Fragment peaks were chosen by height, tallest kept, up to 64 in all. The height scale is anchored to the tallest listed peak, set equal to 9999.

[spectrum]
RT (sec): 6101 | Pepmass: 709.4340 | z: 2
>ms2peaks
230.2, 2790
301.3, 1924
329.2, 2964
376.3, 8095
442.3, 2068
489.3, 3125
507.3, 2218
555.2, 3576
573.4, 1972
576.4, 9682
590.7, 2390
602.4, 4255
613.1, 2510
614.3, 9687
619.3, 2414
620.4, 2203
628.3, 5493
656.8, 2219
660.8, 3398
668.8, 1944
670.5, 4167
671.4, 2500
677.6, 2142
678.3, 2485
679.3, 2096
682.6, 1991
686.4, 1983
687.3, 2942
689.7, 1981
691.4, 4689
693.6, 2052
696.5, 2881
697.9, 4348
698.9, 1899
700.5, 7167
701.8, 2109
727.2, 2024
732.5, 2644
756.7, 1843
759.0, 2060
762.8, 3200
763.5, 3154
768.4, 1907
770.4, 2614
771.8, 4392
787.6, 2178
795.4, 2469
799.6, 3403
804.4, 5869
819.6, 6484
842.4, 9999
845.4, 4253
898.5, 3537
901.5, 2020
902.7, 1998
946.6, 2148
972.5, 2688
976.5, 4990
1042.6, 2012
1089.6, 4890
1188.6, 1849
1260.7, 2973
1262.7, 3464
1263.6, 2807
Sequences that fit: {"(+229.16)-VIGDLDTVK(+229.16)": "99%"}
Theoretical neutral mass: 1416.8594 Da
Error: -4.2 ppm
Cleavages seen: 6 of 8
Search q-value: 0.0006
From protein: E3 ubiquitin-protein ligase MIB2 (MIB2, Q96AX9)
Location: 336-344
Species: Homo sapiens
Neutral mass: 1416.853 Da
Order not fixed by the main ion series: G3-D4, T7-V8
What each peak is: 376.3 [y1], 576.4 [y3], 691.4 [y4], 804.4 [y5], 976.5 [y7], 1089.6 [y8], 329.2 [b1], 442.3 [b2], 614.3 [b4], 842.4 [b6], 1042.6 [b8], 901.5 [y6-H2O], 301.3 [a1], 700.5 [precursor-H2O 2+]

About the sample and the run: The sample analysed here came from Homo sapiens. The proteins underwent trypsin digestion. Instrument: Orbitrap Fusion (fragmentation by CID). MS2 resolution: low (0.5 m/z tolerance).